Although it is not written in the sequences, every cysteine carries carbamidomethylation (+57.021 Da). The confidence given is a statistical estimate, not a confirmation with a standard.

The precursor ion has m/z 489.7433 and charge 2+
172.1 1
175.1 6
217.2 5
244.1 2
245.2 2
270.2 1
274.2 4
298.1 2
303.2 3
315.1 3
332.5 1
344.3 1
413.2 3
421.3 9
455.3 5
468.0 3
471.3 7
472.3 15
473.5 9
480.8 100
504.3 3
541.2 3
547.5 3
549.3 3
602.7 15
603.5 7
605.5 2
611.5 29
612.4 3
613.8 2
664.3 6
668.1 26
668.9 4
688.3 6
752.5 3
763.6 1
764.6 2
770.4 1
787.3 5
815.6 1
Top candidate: QWDQFVR
Chance of being right: 0.99
Modified residues: none | Formula: C45H63N13O12 | Mass error: +0.1 ppm | Share of listed intensity explained: 49% | Bonds covered: 5 of 6 | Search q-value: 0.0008 | Source protein: Glycosyl transferase, group 1 family protein (NWMN_0527, A0A0H3KB58) | Position in protein: 488-494 | Neutral mass: 977.472 Da | Order not fixed by the main ion series: Q1-W2
Peak annotations: 175.1 is y1, 274.2 is y2, 298.1 is b2-NH3, 315.1 is b2, 413.2 is b3-NH3, 421.3 is y3, 480.8 is precursor-H2O 2+, 541.2 is b4-NH3, 549.3 is y4, 664.3 is y5, 688.3 is b5-NH3, 787.3 is b6-NH3

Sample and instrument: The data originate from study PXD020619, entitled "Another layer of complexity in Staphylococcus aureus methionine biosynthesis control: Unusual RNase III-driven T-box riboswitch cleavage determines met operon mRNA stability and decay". Organism(s): Staphylococcus aureus subsp. aureus str. Newman. The sample: strain: Newman; material: cells; medium: chemically defined medium without methionine; treatment: methionine addition after methionine deprivation; dose: 10 mM methionine. Enzyme: trypsin. Expect fragment mass errors of up to 0.5 m/z.